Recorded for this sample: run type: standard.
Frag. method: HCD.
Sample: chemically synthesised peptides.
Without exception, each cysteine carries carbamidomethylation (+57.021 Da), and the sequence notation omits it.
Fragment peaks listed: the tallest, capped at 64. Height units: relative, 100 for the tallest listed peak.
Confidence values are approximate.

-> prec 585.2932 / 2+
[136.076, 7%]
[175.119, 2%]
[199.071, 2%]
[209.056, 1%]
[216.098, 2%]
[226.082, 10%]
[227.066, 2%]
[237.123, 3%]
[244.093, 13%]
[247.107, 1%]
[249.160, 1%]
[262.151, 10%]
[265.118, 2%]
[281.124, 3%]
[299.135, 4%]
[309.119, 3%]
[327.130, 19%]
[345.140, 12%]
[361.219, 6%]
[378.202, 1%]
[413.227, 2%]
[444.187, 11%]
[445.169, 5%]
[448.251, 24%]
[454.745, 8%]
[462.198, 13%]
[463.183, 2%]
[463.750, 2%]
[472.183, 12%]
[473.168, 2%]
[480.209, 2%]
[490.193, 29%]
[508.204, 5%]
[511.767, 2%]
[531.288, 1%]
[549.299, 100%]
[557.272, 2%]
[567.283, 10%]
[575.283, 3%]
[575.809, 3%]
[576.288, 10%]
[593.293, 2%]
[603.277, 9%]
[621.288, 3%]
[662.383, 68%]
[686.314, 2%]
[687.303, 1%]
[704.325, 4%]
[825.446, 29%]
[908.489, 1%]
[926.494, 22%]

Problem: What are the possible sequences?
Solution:
1) ENTYITSVSR (0.99)

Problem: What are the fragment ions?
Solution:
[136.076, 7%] [imm Y]
[175.119, 2%] [y1+]
[199.071, 2%] [?]
[209.056, 1%] [?]
[216.098, 2%] [a2+]
[226.082, 10%] [b2-H2O+]
[227.066, 2%] [b2-NH3+]
[237.123, 3%] [int TY-CO]
[244.093, 13%] [b2+]
[247.107, 1%] [int TY-H2O]
[249.160, 1%] [?]
[262.151, 10%] [y2+]
[265.118, 2%] [int TY]
[281.124, 3%] [?]
[299.135, 4%] [?]
[309.119, 3%] [?]
[327.130, 19%] [b3-H2O+]
[345.140, 12%] [b3+]
[361.219, 6%] [y3+]
[378.202, 1%] [int TYI]
[413.227, 2%] [y7++]
[444.187, 11%] [?]
[445.169, 5%] [?]
[448.251, 24%] [y4+]
[454.745, 8%] [y8-H2O++]
[462.198, 13%] [?]
[463.183, 2%] [?]
[463.750, 2%] [y8++]
[472.183, 12%] [?]
[473.168, 2%] [?]
[480.209, 2%] [a4+]
[490.193, 29%] [b4-H2O+]
[508.204, 5%] [b4+]
[511.767, 2%] [y9-H2O++]
[531.288, 1%] [y5-H2O+]
[549.299, 100%] [y5+]
[557.272, 2%] [?]
[567.283, 10%] [?]
[575.283, 3%] [?]
[575.809, 3%] [?]
[576.288, 10%] [precursor-H2O++]
[593.293, 2%] [a5+]
[603.277, 9%] [b5-H2O+]
[621.288, 3%] [b5+]
[662.383, 68%] [y6+]
[686.314, 2%] [?]
[687.303, 1%] [?]
[704.325, 4%] [b6-H2O+]
[825.446, 29%] [y7+]
[908.489, 1%] [y8-H2O+]
[926.494, 22%] [y8+]

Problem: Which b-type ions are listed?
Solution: b2, b3, b4 and b5.

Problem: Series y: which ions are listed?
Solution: y1, y2, y3, y4, y5, y6, y7 and y8.